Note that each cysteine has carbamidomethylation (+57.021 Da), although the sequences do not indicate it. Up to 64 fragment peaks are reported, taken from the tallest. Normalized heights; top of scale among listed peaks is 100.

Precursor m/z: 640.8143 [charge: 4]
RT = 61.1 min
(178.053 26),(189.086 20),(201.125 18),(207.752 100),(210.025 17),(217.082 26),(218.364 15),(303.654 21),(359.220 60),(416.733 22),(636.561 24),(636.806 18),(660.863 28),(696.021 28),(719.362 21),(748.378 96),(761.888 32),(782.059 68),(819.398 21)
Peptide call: DTTSAGRHPDSDIFLDDVTVSRR
Estimated probability: 90%
Other contenders: none in contention
Modifications: none
Formula: C106H170N34O40
Monoisotopic mass: 2559.2314 Da
Bond coverage: 8 of 22
From protein: FHA domain-containing protein (RAM_25405, A0A9R0UA78)
Position in protein: 71-93
Protein's organism: Amycolatopsis mediterranei
Neutral mass: 2559.228 Da
Residues the ladder does not order: D1-T2, A5-P9, S11-D12, I13-D16, V18-R23
Fragment assignments: {"y6++": 359.220, "y7++": 416.733, "y11++": 660.863, "y13++": 761.888, "y14++": 819.398, "y19+++": 719.362, "y20+++": 748.378, "y21+++": 782.059, "b2": 217.082, "a2": 189.086, "precursor-NH3++++": 636.561, "precursor-NH3++++ M+1": 636.806}

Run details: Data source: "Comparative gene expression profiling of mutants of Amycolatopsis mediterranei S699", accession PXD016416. Sample organism: Amycolatopsis mediterranei S699. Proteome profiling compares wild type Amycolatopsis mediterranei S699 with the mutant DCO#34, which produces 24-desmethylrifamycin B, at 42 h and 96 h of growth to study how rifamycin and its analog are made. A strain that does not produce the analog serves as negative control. The protein sample was treated with trypsin for digestion. What were the spectra measured on? Q Exactive.